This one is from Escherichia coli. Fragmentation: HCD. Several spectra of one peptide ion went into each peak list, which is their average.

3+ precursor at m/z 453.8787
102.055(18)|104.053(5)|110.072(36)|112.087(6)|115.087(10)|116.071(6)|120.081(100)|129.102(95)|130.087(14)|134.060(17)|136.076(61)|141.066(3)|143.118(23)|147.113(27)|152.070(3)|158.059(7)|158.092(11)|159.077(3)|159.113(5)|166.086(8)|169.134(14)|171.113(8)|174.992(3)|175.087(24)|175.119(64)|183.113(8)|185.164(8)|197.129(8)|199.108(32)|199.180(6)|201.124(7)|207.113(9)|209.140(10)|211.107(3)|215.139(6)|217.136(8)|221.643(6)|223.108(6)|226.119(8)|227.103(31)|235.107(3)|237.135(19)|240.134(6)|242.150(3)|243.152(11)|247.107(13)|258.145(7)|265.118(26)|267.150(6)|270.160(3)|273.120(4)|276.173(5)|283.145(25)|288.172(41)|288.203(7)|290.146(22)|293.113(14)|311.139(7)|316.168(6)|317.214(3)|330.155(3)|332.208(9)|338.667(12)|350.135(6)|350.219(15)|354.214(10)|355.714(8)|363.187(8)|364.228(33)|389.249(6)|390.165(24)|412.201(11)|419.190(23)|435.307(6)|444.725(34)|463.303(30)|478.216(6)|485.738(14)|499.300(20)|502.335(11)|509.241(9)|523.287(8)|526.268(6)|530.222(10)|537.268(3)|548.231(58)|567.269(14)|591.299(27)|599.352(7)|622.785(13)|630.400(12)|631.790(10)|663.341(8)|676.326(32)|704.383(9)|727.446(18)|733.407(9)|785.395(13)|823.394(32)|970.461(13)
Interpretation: PEYFFKEEDR
ID confidence: firm
Also possible: none close
Mods: none; Explained intensity: 40%; Bond coverage: 9 of 9; Protein match: Tyrosine--tRNA ligase (tyrS, P0AGJ9); Position in protein: 394-403; Protein's organism: Escherichia coli
What each peak is: 120.081 [imm(F)], 175.119 [y1], 136.076 [imm(Y)], 548.231 [y4], 823.394 [y6], 199.108 [a2], 676.326 [y5], 227.103 [b2], 390.165 [b3], 419.190 [y3], 290.146 [y2], 102.055 [imm(E)], 485.738 [y7++], 567.269 [y8++], 970.461 [y7], 622.785 [y9-H2O++], 338.667 [y5++], 158.092 [y1-NH3], 412.201 [y6++], 530.222 [y4-H2O], 631.790 [y9++], 112.087 [imm(R-NH3)], 273.120 [y2-NH3], 330.155 [y5-NH3++]